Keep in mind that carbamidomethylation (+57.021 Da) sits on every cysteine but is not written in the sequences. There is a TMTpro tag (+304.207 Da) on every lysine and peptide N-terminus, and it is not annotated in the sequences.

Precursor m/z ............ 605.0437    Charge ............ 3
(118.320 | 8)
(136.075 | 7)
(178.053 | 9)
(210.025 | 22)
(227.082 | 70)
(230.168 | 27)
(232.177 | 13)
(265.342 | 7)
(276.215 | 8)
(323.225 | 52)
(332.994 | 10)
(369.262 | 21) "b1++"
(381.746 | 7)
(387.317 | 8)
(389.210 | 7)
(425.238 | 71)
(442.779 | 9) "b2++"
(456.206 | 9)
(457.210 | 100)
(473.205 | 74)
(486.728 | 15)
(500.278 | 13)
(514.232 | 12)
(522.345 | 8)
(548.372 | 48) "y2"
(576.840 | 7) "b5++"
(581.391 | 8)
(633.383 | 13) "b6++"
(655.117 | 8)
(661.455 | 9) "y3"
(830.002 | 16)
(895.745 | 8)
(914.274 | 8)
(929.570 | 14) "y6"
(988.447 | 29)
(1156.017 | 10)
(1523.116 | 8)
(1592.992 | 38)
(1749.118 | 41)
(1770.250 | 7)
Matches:
1) KM(+15.99)PGNLPK (prob. 0.90)
Monoisotopic mass: 1812.1113 Da
Precursor mass error: -1.1 ppm
Share of listed intensity explained: 14%
Backbone bonds with an ion: 4 of 7
Order not fixed by the main ion series: P3-N5, P7-K8

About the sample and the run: Enzyme used for proteolysis: trypsin. Data were collected on Orbitrap Exploris 480. Peaks come from MaxQuant's processed lists, in which most multiply charged fragments are given as 1+.